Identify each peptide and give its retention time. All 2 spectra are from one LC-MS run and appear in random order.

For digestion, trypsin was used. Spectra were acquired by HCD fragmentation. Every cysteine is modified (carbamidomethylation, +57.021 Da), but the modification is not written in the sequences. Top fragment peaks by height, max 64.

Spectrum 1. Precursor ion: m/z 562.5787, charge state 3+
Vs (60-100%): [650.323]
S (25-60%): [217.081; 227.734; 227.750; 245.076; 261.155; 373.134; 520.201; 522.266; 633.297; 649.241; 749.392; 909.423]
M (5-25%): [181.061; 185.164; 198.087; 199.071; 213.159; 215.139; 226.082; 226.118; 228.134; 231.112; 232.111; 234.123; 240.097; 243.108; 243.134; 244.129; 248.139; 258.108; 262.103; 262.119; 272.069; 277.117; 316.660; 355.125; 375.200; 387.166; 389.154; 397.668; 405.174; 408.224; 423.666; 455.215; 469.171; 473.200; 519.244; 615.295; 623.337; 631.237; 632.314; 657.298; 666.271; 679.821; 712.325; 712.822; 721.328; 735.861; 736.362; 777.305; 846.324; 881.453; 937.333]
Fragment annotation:
| m/z | ion |
|---|---|
| 261.155 | y2 |
| 408.224 | y3 |
| 522.266 | y4 |
| 650.323 | y5 |
| 749.392 | y6 |
| 375.200 | y6(2+) |
| 909.423 | y7 |
| 455.215 | y7(2+) |
| 519.244 | y8(2+) |
| 657.298 | y10(2+) |
| 721.328 | y11(2+) |
| 245.076 | b2 |
| 373.134 | b3 |
| 520.201 | b4 |
| 649.241 | b5 |
| 777.305 | b6 |
| 937.333 | b7 |
| 244.129 | y2-NH3 |
| 633.297 | y5-NH3 |
| 712.325 | y11-H2O(2+) |
| 355.125 | b3-H2O |
| 631.237 | b5-H2O |
| 217.081 | a2 |
| 228.134 | int VQ |
| 234.123 | int NF-CO |
| 240.097 | int EQ-H2O |
| 243.108 | int QN |
| 258.108 | int EQ |
| 262.119 | int NF |
| 277.117 | int FE |
| 387.166 | int EQF-H2O |
| 405.174 | int EQF |
| 712.822 | y11-H2O(2+) 13C |
Peptide: DEQFEQCVQNFNK
P(correct): 99%
Recorded at 30.5 min

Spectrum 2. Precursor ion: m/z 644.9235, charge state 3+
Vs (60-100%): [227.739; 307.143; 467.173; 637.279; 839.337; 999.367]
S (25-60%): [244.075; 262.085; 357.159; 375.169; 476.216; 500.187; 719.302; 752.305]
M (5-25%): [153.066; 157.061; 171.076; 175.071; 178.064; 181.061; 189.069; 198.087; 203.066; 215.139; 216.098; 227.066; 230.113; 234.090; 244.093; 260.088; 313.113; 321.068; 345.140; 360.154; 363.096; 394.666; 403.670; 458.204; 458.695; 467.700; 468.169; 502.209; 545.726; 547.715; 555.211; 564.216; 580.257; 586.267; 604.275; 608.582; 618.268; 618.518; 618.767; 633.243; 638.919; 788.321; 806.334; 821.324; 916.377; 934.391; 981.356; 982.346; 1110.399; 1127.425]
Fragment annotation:
| m/z | ion |
|---|---|
| 307.143 | y2 |
| 467.173 | y3 |
| 234.090 | y3(2+) |
| 580.257 | y4 |
| 637.279 | y5 |
| 752.305 | y6 |
| 839.337 | y7 |
| 999.367 | y8 |
| 500.187 | y8(2+) |
| 1127.425 | y9 |
| 564.216 | y9(2+) |
| 262.085 | b2 |
| 375.169 | b3 |
| 476.216 | b4 |
| 604.275 | b5 |
| 719.302 | b6 |
| 806.334 | b7 |
| 934.391 | b8 |
| 821.324 | y7-H2O |
| 981.356 | y8-H2O |
| 982.346 | y8-NH3 |
| 1110.399 | y9-NH3 |
| 555.211 | y9-H2O(2+) |
| 244.075 | b2-H2O |
| 357.159 | b3-H2O |
| 458.204 | b4-H2O |
| 586.267 | b5-H2O |
| 788.321 | b7-H2O |
| 916.377 | b8-H2O |
| 638.919 | parent-H2O(3+) |
| 175.071 | int DS-CO |
| 198.087 | int SQ-H2O |
| 203.066 | int DS |
| 215.139 | int TL |
| 216.098 | int SQ |
| 230.113 | int TQ |
| 244.093 | int QD |
| 260.088 | int SDG |
| 321.068 | int CC |
| 345.140 | int TQD |
| 363.096 | int CSD |
Peptide: CTLTQDSQCSDGLCCK
P(correct): 99%
Recorded at 24.0 min